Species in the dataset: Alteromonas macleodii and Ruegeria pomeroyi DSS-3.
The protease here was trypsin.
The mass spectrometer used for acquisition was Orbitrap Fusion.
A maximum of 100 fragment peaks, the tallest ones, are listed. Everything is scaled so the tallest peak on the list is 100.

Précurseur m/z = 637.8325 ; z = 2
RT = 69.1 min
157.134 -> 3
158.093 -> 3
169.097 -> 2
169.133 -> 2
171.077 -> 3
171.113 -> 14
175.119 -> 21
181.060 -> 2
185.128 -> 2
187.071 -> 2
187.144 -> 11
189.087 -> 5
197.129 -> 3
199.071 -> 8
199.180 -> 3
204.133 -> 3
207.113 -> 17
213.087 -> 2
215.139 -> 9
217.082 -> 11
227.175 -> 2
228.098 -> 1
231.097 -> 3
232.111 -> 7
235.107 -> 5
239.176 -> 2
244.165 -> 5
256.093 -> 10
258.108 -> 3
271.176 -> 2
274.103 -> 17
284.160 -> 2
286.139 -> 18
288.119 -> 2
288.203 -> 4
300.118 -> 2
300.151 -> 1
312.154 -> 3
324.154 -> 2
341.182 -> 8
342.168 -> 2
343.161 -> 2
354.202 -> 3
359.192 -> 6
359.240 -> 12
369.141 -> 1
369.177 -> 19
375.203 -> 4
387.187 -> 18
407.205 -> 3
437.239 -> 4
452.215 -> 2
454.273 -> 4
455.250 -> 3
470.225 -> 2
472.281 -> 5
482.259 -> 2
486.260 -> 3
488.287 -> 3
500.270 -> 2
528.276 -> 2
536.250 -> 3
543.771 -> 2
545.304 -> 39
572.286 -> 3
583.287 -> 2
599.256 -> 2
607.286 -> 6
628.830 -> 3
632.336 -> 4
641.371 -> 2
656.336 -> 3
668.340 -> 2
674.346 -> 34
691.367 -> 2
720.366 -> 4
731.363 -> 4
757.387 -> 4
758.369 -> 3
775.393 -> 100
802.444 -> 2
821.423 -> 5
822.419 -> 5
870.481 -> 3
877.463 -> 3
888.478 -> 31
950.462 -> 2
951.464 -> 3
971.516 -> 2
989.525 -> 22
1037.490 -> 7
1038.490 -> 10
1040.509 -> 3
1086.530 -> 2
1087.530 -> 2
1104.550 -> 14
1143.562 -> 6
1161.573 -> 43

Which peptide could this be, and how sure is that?
IGDTLTEGEALR
Confidence: very strong

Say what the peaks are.
int(AL-28): 157.134
y1-17: 158.093
b2: 171.113
y1: 175.119
int(AL): 185.128
int(EG): 187.071
int(TL-28): 187.144
int(DT-28): 189.087
int(TL-18): 197.129
int(DT-18): 199.071
int(TE-18): 213.087
int(TL): 215.139
int(DT): 217.082
int(TE): 231.097
int(GDT-18): 256.093
int(GEA): 258.108
y2-17: 271.176
int(GDT): 274.103
b3: 286.139
int(TEG): 288.119
y2: 288.203
a4: 359.192
y3: 359.240
b4-18: 369.177
b4: 387.187
b5-18: 482.259
y9-18(2+): 486.260
y4: 488.287
b5: 500.270
y5-17: 528.276
y10-18(2+): 543.771
y5: 545.304
y11-18(2+): 572.286
precursor-18(2+): 628.830
y6-18: 656.336
y6: 674.346
y7-18: 757.387
y7-17: 758.369
y7: 775.393
y8: 888.478
y9-18: 971.516
y9: 989.525
y10-17: 1087.530
y10: 1104.550
y11-18: 1143.562
y11: 1161.573

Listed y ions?
y1, y2, y3, y4, y5, y6, y7, y8, y9, y10 and y11.